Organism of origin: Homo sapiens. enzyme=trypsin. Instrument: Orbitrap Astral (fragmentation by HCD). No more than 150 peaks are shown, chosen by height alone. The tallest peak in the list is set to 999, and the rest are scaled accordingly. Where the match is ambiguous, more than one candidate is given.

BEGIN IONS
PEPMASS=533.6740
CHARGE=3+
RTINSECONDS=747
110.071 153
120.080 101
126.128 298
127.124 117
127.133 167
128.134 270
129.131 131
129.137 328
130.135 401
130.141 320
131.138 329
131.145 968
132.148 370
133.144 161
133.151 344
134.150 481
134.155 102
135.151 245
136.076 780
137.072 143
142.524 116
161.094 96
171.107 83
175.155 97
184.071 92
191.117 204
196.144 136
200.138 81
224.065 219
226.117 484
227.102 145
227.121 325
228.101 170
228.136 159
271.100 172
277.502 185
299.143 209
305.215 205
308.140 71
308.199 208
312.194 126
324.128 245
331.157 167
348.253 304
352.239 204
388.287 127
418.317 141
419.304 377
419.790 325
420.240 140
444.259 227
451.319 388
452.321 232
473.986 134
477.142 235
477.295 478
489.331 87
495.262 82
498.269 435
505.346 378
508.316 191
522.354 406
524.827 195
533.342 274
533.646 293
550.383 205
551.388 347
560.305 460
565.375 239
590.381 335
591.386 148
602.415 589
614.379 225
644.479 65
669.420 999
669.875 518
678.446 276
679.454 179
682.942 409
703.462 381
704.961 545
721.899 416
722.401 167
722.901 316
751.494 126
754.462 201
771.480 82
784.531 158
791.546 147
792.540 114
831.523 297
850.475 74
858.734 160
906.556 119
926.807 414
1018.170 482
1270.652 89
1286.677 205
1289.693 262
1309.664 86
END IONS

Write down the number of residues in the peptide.
It has 9 residues.

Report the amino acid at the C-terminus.
K, lysine.

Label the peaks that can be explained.
451.319 [y1 +K(+304.21)], 522.354 [y2 +A], 669.420 [y3 +F], 477.295 [b2 +(+304.21)-TA], 590.381 [b3 +L], 703.462 [b4 +L], 831.523 [b5 +Q], 120.080 [F immonium], 305.215 [tag ion], 126.128 [tag reporter], 127.124 [tag reporter], 127.133 [tag reporter], 128.134 [tag reporter], 129.131 [tag reporter], 129.137 [tag reporter], 130.135 [tag reporter], 130.141 [tag reporter], 131.138 [tag reporter], 131.145 [tag reporter], 132.148 [tag reporter], 133.144 [tag reporter], 133.151 [tag reporter], 134.150 [tag reporter], 134.155 [tag reporter], 135.151 [tag reporter], 452.321 [y1 M+1], 591.386 [b3 M+1]

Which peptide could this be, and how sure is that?
(+304.21)-TALLQVFAK(+304.21), 99%

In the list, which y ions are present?
y1, y2 and y3.